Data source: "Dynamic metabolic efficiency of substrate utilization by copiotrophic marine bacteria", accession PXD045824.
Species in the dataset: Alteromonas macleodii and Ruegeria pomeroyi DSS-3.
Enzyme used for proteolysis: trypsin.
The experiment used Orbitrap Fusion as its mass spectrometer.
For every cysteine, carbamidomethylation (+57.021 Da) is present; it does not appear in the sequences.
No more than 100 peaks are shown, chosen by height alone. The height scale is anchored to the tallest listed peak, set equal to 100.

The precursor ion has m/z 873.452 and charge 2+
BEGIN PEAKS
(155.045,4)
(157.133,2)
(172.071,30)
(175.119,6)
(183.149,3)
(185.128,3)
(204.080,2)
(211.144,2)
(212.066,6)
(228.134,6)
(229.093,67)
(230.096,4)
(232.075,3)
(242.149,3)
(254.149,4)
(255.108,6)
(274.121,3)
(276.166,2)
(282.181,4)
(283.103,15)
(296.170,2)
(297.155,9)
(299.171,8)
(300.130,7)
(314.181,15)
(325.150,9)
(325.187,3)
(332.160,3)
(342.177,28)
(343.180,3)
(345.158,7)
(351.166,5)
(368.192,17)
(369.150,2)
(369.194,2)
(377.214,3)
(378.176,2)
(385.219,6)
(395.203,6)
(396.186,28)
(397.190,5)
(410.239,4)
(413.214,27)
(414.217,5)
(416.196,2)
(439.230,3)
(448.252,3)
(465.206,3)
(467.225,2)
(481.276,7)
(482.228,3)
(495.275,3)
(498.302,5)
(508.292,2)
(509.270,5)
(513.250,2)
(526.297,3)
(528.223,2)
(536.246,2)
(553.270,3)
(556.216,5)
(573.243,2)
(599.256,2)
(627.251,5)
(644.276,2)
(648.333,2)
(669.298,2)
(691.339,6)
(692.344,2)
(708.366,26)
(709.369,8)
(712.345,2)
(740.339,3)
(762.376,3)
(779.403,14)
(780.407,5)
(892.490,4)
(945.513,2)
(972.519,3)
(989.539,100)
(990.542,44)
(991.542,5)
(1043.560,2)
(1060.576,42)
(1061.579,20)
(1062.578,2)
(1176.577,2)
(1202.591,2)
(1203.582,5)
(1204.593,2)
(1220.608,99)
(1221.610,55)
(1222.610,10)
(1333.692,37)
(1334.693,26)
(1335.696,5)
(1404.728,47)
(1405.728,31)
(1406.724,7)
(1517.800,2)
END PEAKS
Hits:
1. NGGIAICAPIAPYATTR (99%)
Formula: C76H124N22O23S; Calculated mass: 1744.8930 Da; Matched intensity: 88%; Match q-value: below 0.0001; Order not shown by the fragments: N1-G2, P12-Y13
Marked peaks:
m/z 989.539: y9
m/z 1220.608: y11
m/z 229.093: b3
m/z 1221.610: y11 isotope
m/z 1404.728: y13
m/z 990.542: y9 isotope
m/z 1060.576: y10
m/z 1333.692: y12
m/z 1405.728: y13 isotope
m/z 172.071: b2
m/z 396.186: b5-NH3
m/z 342.177: b4
m/z 413.214: b5
m/z 708.366: y6
m/z 1334.693: y12 isotope
m/z 1061.579: y10 isotope
m/z 314.181: a4
m/z 779.403: y7
m/z 1222.610: y11 2nd isotope
m/z 325.150: b4-NH3
m/z 299.171: int GGIA
m/z 709.369: y6 isotope
m/z 345.158: int AIC
m/z 1406.724: y13 2nd isotope
m/z 395.203: b5-H2O
m/z 385.219: a5
m/z 228.134: int GGI
m/z 175.119: y1
m/z 212.066: b3-NH3
m/z 691.339: y6-NH3
m/z 991.542: y9 2nd isotope
m/z 509.270: b6-NH3
m/z 414.217: b5 isotope
m/z 498.302: a6
m/z 780.407: y7 isotope
m/z 1335.696: y12 2nd isotope
m/z 1203.582: y11-NH3
m/z 397.190: b5-NH3 isotope
m/z 155.045: b2-NH3
m/z 230.096: b3 isotope
m/z 892.490: y8
m/z 282.181: int API
m/z 377.214: y3
m/z 185.128: int IA
m/z 526.297: b6
m/z 448.252: y4
m/z 242.149: int GIA
m/z 183.149: int PI-CO
m/z 343.180: b4 isotope
m/z 972.519: y9-NH3
m/z 762.376: y7-NH3
m/z 274.121: int IC
m/z 740.339: b8-NH3
m/z 332.160: int APY
m/z 232.075: int CA
m/z 495.275: y9^2
m/z 416.196: int AICA
m/z 157.133: int IA-CO
m/z 276.166: y2
m/z 1062.578: y10 2nd isotope
m/z 211.144: int PI
m/z 669.298: b7-NH3
m/z 1204.593: y11-NH3 isotope
m/z 204.080: int CA-CO
m/z 1517.800: y14
m/z 1202.591: y11-H2O
m/z 692.344: y6-NH3 isotope
m/z 508.292: b6-H2O
m/z 1043.560: y10-NH3